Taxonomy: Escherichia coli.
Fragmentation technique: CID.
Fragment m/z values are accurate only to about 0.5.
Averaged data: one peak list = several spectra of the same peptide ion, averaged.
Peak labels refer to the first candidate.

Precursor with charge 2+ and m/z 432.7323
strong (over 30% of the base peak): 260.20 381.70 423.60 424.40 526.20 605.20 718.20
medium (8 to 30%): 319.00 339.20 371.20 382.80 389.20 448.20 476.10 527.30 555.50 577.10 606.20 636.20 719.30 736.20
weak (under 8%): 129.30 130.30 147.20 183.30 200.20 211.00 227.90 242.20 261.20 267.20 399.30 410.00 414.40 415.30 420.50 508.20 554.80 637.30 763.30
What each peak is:
- 147.20: y1 +K
- 260.20: y2 +L
- 389.20: y3 +E
- 526.20: y4 +H
- 211.00: b2 +Q(pyro)V
- 339.20: b3 +Q
- 476.10: b4 +H
- 605.20: b5 +E
- 718.20: b6 +L
- 242.20: y2-H2O
- 371.20: y3-H2O
- 508.20: y4-H2O
- 636.20: y5-H2O
- 448.20: a4
- 423.60: prec-H2O++
- 527.30: y4 isotope
- 606.20: b5 isotope
- 719.30: b6 isotope
Match: Q(pyro)VQHELK [almost certain]
Mods: cyclisation to pyroglutamate on Q1; Elemental formula: C38H61N11O12; Explained intensity: 64%; Cleavages seen: 5 of 6; Order not shown by the fragments: Q1-V2